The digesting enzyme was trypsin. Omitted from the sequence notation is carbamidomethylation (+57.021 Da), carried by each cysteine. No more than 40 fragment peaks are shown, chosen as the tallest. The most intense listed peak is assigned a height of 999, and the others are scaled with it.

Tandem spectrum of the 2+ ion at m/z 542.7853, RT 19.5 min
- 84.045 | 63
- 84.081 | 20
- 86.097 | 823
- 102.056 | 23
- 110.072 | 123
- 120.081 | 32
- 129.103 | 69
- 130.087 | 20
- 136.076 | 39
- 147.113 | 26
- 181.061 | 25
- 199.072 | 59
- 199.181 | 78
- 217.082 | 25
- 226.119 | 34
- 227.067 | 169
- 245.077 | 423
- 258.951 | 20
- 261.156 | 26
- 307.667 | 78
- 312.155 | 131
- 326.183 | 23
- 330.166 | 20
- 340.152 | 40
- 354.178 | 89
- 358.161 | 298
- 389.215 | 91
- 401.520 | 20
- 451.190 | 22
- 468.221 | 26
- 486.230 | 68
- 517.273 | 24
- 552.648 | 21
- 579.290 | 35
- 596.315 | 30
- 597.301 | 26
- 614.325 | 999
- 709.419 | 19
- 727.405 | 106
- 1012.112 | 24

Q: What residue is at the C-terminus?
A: K, lysine.

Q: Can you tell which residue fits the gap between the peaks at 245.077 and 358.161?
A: The separation is 113.084, consistent with leucine or isoleucine (L/I) at residue mass 113.084.

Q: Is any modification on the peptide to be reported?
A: Negative.

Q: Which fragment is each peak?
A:
Imm-E-18	84.045
Imm-K-17	84.081
Imm-L/I	86.097
a1	102.056
y1-18	129.103
y1-17	130.087
y1	147.113
a2	217.082
internal PQ	226.119
b2-18	227.067
b2	245.077
y2	261.156
y6(2+)	307.667
a3	330.166
b3-18	340.152
internal PQGA	354.178
b3	358.161
y4	389.215
internal PQGAN	468.221
y5	517.273
y6-17	597.301
y6	614.325
y7	727.405

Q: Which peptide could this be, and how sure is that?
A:
  EDIIPQGANK | 99%

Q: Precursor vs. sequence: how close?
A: The calculated value is m/z 542.7853, and the resulting error is 0.0 ppm.

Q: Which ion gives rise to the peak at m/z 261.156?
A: The ion y2 accounts for m/z 261.156: the last 2 residues (NK), charge 1+.

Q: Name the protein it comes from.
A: NADH-quinone oxidoreductase subunit H (nuoH, O25857, Helicobacter pylori), residues 65 to 74.

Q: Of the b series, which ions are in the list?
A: b2 and b3.